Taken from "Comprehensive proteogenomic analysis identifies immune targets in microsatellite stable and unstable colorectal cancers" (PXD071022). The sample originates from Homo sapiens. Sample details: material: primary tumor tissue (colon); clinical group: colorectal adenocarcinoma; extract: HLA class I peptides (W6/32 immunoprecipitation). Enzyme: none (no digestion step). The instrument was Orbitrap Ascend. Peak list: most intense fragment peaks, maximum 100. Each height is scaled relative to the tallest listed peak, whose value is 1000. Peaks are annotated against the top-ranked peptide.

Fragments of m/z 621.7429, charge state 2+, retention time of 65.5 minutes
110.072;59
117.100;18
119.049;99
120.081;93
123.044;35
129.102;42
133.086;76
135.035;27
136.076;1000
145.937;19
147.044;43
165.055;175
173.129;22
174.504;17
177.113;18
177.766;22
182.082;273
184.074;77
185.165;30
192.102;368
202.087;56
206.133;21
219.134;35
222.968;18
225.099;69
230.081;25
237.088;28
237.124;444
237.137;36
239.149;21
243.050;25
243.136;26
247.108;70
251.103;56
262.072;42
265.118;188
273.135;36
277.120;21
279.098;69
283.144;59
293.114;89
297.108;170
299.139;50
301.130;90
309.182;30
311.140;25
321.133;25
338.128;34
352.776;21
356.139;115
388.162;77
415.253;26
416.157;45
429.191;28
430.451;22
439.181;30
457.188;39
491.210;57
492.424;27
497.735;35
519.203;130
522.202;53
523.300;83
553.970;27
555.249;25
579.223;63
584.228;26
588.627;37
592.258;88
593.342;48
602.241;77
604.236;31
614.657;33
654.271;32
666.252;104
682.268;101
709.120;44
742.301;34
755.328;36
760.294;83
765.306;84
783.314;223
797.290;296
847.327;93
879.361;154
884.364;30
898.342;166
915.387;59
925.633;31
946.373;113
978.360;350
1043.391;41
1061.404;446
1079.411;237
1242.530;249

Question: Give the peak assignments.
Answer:
| m/z | ion |
|---|---|
| 110.072 | imm H |
| 136.076 | imm Y |
| 182.082 | y1 |
| 225.099 | int(SH) |
| 237.124 | a2 |
| 247.108 | b2-H2O |
| 265.118 | b2 |
| 273.135 | int(HY-CO) |
| 279.098 | y2-H2O |
| 297.108 | y2 |
| 301.130 | int(HY) |
| 338.128 | int(MSH-H2O) |
| 356.139 | int(MSH) |
| 388.162 | int(SHY) |
| 457.188 | int(TMSH) |
| 519.203 | int(MSHY) |
| 522.202 | b8-H2O²⁺ |
| 579.223 | int(HYYD) |
| 602.241 | b5-H2O |
| 760.294 | y5 |
| 765.306 | b6-H2O |
| 783.314 | b6 |
| 847.327 | y6 |
| 946.373 | b7 |
| 978.360 | y7 |
| 1043.391 | b8-H2O |
| 1061.404 | b8 |
| 1079.411 | y8 |

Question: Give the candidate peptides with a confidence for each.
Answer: YTMSHYYDY, 99%

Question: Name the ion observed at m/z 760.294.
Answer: Ion: y5. m/z: 760.294. Corresponds to the last 5 residues (HYYDY), charge 1+.

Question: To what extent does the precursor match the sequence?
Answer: The deviation from the calculated m/z of 621.7422 is +1.1 ppm.